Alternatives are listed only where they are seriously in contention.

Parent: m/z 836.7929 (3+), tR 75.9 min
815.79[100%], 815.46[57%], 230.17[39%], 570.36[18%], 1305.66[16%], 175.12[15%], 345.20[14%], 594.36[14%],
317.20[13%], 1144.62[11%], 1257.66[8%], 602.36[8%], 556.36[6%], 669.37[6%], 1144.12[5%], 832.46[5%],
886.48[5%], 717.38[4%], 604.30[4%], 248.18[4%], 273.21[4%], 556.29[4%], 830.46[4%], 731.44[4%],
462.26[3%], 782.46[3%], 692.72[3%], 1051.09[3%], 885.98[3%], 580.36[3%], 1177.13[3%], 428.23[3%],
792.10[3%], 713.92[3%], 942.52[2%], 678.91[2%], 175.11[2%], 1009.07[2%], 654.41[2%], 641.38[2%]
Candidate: (tmt)-DMAGLLK(tmt)PAAC(cam)TM(ox)LVSSLR (90%)
Mods: a TMT 6/10/11-plex tag on the N-terminus, a TMT 6/10/11-plex tag on K7, carbamidomethylation on C11 and oxidation on M13
Molecular formula: C102[13C]8H192N26[15N]2O31S3
Theoretical neutral mass: 2507.3680 Da
Mass error: -4.4 ppm
Share of listed intensity explained: 58%
Bond coverage: 8 of 18
Observed mass: 2507.357 Da
Stretches of unproven order: M2-G4, P8-A10, C11-V15, S16-L18
Marked peaks: y1 175.12, a1 317.20, b1 345.20, y4 462.26, b7^2+ 594.36, b4 604.30, b10^2+ 713.92, b5 717.38, precursor-CH4SO^3+ 815.46, precursor-CH4SO^3+ M+1 815.79, b6 830.46, y12-CH4SO 1257.66

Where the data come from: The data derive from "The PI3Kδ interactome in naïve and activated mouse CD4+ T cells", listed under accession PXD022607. Material from Mus musculus was analysed. Recorded for this sample: material: CD4+ T cell blasts; extract: streptavidin affinity purification; mixed: p110δ-AviTag vs control pull-down, unstimulated vs TCR-stimulated. The digesting enzyme was trypsin. Acquired on Q Exactive Plus with HCD.